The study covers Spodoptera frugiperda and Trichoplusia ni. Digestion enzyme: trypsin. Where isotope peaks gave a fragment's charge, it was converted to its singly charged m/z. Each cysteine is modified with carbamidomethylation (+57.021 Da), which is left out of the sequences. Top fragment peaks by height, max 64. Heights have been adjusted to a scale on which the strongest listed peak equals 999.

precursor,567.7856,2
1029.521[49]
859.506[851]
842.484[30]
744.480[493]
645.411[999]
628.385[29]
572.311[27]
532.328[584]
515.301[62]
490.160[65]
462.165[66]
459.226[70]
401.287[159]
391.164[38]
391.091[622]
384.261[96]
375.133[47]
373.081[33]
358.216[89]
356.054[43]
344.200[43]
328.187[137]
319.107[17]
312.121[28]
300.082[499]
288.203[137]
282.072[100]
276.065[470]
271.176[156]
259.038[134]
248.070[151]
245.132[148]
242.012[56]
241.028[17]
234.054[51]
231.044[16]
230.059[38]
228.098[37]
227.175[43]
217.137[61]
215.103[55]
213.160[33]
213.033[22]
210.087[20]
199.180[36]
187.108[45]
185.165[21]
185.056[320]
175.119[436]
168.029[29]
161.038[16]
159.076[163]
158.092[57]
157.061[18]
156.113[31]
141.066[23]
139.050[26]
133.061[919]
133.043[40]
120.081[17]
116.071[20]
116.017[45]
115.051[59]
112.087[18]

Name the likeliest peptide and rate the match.
DCDVIMLLR
Est. probability: 0.99

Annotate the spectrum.
* 175.119 = y1
* 288.203 = y2
* 401.287 = y3
* 532.328 = y4
* 645.411 = y5
* 744.480 = y6
* 859.506 = y7
* 276.065 = b2
* 391.091 = b3
* 490.160 = b4
* 158.092 = y1-NH3
* 271.176 = y2-NH3
* 384.261 = y3-NH3
* 515.301 = y4-NH3
* 628.385 = y5-NH3
* 842.484 = y7-NH3
* 373.081 = b3-H2O
* 248.070 = a2
* 462.165 = a4
* 185.165 = VI-CO internal
* 187.108 = DV-CO internal
* 199.180 = LL-CO internal
* 213.160 = VI internal
* 215.103 = DV internal
* 217.137 = IM-CO internal
* 227.175 = LL internal
* 245.132 = IM internal
* 328.187 = DVI internal
* 344.200 = VIM internal
* 358.216 = IML internal
* 375.133 = CDV internal
* 459.226 = DVIM internal
* 112.087 = imm(R-NH3)
* 133.043 = imm(C(cam))

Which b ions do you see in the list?
b2, b3 and b4.

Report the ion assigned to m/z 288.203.
The peak at m/z 288.203 is assigned to y2, which represents the last 2 residues (LR), charge 1+.

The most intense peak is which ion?
m/z 645.411 is due to y5, that is, the last 5 residues (IMLLR), charge 1+.